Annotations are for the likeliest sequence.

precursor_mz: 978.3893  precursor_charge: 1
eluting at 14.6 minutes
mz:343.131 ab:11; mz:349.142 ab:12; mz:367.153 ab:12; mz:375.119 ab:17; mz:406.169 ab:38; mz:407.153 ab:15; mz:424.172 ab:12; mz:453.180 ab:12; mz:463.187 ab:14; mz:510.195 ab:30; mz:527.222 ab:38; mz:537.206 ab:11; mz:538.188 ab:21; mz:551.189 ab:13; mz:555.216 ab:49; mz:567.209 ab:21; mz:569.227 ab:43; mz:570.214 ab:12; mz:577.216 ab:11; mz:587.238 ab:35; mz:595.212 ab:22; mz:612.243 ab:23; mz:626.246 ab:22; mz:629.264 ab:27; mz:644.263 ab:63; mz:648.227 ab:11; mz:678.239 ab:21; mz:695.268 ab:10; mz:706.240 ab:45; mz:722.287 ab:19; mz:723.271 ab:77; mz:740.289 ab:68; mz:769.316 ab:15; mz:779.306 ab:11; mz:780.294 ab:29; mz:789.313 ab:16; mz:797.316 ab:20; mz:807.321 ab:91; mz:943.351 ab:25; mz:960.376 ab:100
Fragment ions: 349.142: y3-H2O | 367.153: y3 | 375.119: b4-NH3 | 406.169: y4-H2O | 407.153: y4-NH3 | 424.172: y4 | 527.222: a5 | 537.206: b5-H2O | 538.188: b5-NH3 | 555.216: b5 | 570.214: y5-NH3 | 587.238: y5 | 595.212: b6-NH3 | 612.243: b6 | 644.263: y6 | 722.287: b7-H2O | 723.271: b7-NH3 | 740.289: b7 | 769.316: a8 | 779.306: b8-H2O | 780.294: b8-NH3 | 797.316: b8 | 807.321: y7 | 960.376: p-H2O
Top candidate: GNYGYGQGY
Certainty: very strong
Close rivals: nothing close
PTMs: none | Elemental formula: C44H55N11O15 | Calculated mass: 977.3879 Da | Intensity explained: 71% | Cleavages seen: 7 of 8 | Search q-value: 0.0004 | From protein: Heterogeneous nuclear ribonucleoprotein D-like (HNRNPDL, O14979) | Position in protein: 385-393 | Protein's organism: Homo sapiens | Precursor neutral mass: 977.382 Da | Order not fixed by the main ion series: G1-N2

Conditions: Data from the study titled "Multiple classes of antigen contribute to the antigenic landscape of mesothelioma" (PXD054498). Organism of origin: Homo sapiens. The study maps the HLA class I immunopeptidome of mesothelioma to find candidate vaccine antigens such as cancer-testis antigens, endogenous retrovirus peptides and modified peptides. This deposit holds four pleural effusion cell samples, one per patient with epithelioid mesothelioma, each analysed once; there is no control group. Conditions of this sample: material: pleural effusion cells; clinical group: epithelioid malignant pleural mesothelioma; extract: HLA class I peptides (W6/32 immunoprecipitation). These peptides were analyzed without prior protease digestion. These spectra were measured on Bruker Daltonics timsTOF series.